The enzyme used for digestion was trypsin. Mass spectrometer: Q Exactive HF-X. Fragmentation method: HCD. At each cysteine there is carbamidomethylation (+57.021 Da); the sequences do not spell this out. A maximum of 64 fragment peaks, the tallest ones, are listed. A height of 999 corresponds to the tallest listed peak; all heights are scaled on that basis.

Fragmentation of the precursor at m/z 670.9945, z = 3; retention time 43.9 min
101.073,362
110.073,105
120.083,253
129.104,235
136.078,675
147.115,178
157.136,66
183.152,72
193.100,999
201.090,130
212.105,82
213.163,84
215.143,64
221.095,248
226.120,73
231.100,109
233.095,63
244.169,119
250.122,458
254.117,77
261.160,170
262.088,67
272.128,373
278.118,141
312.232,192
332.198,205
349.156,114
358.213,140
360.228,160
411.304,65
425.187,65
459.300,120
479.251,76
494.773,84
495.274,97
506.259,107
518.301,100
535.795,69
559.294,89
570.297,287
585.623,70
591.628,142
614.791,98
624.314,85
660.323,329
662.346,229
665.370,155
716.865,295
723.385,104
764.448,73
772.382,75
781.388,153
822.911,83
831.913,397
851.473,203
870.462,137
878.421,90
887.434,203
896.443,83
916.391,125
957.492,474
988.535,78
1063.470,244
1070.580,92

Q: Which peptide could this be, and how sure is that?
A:
1. GYQTEISDEHSVFSVGQK	99%

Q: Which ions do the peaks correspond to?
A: 101.073 is Q immonium, 110.073 is H immonium, 120.083 is F immonium, 129.104 is y1-H2O, 136.078 is Y immonium, 147.115 is y1, 193.100 is a2, 221.095 is b2, 231.100 is int TE, 332.198 is y3, 349.156 is b3, 494.773 is y9++, 495.274 is y9++ isotope, 518.301 is y5, 559.294 is y10++, 660.323 is y12++, 665.370 is y6, 716.865 is y13++, 764.448 is y7, 772.382 is y14-H2O++, 781.388 is y14++, 822.911 is y15-H2O++, 831.913 is y15++, 851.473 is y8, 887.434 is y16-NH3++, 988.535 is y9

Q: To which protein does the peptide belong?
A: ABC transporter ATP-binding protein (RAK27_02125, A0AAW9JZ84, Carnobacterium maltaromaticum), residues 476 to 493.

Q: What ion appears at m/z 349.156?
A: m/z 349.156: b3, the first 3 residues (GYQ), charge 1+.

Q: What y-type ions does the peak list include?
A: y1, y3, y5, y6, y7, y8, y9, y10, y12, y13, y14 and y15.